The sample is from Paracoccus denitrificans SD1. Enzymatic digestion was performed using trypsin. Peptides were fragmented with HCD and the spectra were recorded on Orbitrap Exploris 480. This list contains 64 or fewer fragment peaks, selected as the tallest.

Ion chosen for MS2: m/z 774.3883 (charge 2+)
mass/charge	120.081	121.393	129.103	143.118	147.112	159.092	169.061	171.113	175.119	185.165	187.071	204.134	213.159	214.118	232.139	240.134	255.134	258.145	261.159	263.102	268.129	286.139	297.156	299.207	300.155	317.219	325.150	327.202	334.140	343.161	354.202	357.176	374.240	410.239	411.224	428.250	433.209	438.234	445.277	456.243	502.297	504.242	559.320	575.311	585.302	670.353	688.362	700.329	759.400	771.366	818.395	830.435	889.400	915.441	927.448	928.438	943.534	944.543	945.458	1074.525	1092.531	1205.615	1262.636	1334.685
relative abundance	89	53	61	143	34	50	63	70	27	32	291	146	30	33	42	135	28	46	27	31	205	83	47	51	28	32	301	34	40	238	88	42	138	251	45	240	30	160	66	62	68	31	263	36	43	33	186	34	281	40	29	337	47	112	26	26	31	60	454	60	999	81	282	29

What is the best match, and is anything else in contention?
EGVGIFDAAEGGAGLGK, almost certain, 99%

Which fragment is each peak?
120.081 Imm-F, 129.103 y1-H2O, 143.118 int(GI-CO), 147.112 y1, 169.061 b2-H2O, 171.113 int(GI), 187.071 b2, 204.134 y2, 214.118 int(GVG), 258.145 a3, 261.159 int(IF), 263.102 int(FD), 268.129 b3-H2O, 286.139 b3, 299.207 y3-H2O, 317.219 y3, 325.150 b4-H2O, 327.202 int(GVGI), 334.140 int(FDA), 343.161 b4, 374.240 y4, 428.250 y5-NH3, 433.209 int(GIFD), 438.234 b5-H2O, 445.277 y5, 456.243 b5, 502.297 y6, 559.320 y7, 585.302 b6-H2O, 670.353 y8-H2O, 688.362 y8, 700.329 b7-H2O, 759.400 y9, 771.366 b8-H2O, 830.435 y10, 927.448 y11-H2O, 928.438 y11-NH3, 945.458 y11, 1074.525 y12-H2O, 1092.531 y12, 1205.615 y13, 1262.636 y14

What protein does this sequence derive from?
aminomethyltransferase (Pden_2348, A1B4J4), residues 300 to 316.

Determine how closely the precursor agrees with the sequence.
Error in ppm: -0.4 (calculated m/z 774.3886).

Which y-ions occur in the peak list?
y1, y2, y3, y4, y5, y6, y7, y8, y9, y10, y11, y12, y13 and y14.

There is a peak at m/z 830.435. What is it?
m/z 830.435 = y10; the last 10 residues (AAEGGAGLGK), charge 1+.